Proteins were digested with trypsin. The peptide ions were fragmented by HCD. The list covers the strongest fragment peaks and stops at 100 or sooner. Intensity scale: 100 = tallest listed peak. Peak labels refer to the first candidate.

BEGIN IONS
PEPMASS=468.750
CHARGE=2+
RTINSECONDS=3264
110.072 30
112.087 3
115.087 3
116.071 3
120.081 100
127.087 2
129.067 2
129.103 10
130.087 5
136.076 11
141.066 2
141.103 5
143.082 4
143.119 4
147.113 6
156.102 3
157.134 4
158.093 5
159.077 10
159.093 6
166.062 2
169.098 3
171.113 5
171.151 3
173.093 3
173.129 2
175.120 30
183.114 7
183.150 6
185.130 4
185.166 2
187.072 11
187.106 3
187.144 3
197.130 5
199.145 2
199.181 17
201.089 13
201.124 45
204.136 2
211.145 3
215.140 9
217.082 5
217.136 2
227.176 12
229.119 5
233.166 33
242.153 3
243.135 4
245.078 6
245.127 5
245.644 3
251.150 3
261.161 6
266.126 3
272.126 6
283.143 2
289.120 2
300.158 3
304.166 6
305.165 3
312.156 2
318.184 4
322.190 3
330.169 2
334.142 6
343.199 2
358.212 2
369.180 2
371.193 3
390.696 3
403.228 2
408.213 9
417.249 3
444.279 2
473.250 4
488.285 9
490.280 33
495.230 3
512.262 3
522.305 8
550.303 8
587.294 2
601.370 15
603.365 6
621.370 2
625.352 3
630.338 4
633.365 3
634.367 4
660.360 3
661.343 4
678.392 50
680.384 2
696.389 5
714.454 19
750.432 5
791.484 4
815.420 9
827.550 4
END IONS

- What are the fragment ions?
  120.081 (imm F), 490.280 (y_4), 175.120 (y_1), 187.072 (b_2), 159.077 (a_2), 603.365 (y_5), 334.142 (b_3), 750.432 (y_6), 158.093 (y_1-NH3), 473.250 (y_4-NH3), 305.165 (y_2-NH3), 245.644 (y_4++), 322.190 (y_2), 112.087 (imm R-NH3), 358.212 (internal FIP)

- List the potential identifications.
  DAFIPAFR
Certainty: probable, 95%

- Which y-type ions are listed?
  y1, y2, y4, y5 and y6.